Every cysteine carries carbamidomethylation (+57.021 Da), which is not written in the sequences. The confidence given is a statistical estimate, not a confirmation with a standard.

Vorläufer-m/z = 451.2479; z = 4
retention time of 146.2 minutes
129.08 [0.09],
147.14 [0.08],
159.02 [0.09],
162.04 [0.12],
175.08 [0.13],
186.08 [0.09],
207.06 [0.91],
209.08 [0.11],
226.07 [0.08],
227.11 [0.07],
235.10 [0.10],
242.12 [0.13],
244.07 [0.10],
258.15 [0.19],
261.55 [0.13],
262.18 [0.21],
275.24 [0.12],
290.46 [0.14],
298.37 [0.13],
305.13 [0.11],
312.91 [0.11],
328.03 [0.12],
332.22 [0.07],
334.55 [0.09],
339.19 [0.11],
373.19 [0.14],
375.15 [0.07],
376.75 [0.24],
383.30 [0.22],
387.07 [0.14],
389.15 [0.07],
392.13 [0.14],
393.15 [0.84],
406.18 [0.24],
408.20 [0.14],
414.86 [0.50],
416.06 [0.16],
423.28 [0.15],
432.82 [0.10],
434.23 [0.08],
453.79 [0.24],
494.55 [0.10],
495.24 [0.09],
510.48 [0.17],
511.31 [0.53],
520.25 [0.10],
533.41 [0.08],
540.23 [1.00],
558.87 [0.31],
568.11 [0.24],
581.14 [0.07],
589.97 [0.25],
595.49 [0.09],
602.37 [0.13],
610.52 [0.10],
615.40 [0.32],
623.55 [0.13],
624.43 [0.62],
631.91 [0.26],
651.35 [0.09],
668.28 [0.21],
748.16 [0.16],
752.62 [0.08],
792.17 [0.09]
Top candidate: KGLKPDIPGLDQFMDK - very high, 99%
Backbone bonds with an ion: 9 of 15
Order not fixed by the main ion series: K1-G2, L3-I7, P8-G9
Peak identities:
129.08 [0.09] = y1-H2O,
147.14 [0.08] = y1,
159.02 [0.09] = unknown,
162.04 [0.12] = unknown,
175.08 [0.13] = unknown,
186.08 [0.09] = b2,
207.06 [0.91] = unknown,
209.08 [0.11] = unknown,
226.07 [0.08] = unknown,
227.11 [0.07] = unknown,
235.10 [0.10] = unknown,
242.12 [0.13] = unknown,
244.07 [0.10] = y2-H2O,
258.15 [0.19] = unknown,
261.55 [0.13] = unknown,
262.18 [0.21] = y2,
275.24 [0.12] = unknown,
290.46 [0.14] = unknown,
298.37 [0.13] = unknown,
305.13 [0.11] = unknown,
312.91 [0.11] = unknown,
328.03 [0.12] = unknown,
332.22 [0.07] = unknown,
334.55 [0.09] = unknown,
339.19 [0.11] = unknown,
373.19 [0.14] = unknown,
375.15 [0.07] = y3-H2O,
376.75 [0.24] = b7 2+,
383.30 [0.22] = unknown,
387.07 [0.14] = unknown,
389.15 [0.07] = unknown,
392.13 [0.14] = unknown,
393.15 [0.84] = y3,
406.18 [0.24] = unknown,
408.20 [0.14] = unknown,
414.86 [0.50] = unknown,
416.06 [0.16] = unknown,
423.28 [0.15] = unknown,
432.82 [0.10] = unknown,
434.23 [0.08] = unknown,
453.79 [0.24] = b9 2+,
494.55 [0.10] = unknown,
495.24 [0.09] = unknown,
510.48 [0.17] = b10 2+,
511.31 [0.53] = unknown,
520.25 [0.10] = unknown,
533.41 [0.08] = unknown,
540.23 [1.00] = y4,
558.87 [0.31] = y15 3+ or b11-H2O 2+,
568.11 [0.24] = b11 2+,
581.14 [0.07] = unknown,
589.97 [0.25] = unknown,
595.49 [0.09] = unknown,
602.37 [0.13] = unknown,
610.52 [0.10] = unknown,
615.40 [0.32] = unknown,
623.55 [0.13] = unknown,
624.43 [0.62] = unknown,
631.91 [0.26] = b12 2+,
651.35 [0.09] = unknown,
668.28 [0.21] = y5,
748.16 [0.16] = unknown,
752.62 [0.08] = y13 2+ or b7,
792.17 [0.09] = unknown

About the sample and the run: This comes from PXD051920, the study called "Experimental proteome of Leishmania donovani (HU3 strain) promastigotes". The sample derives from Leishmania donovani. The proteins were cleaved with trypsin. Instrument: LTQ Orbitrap Velos. The fragment scans are low resolution (about ±0.5 m/z).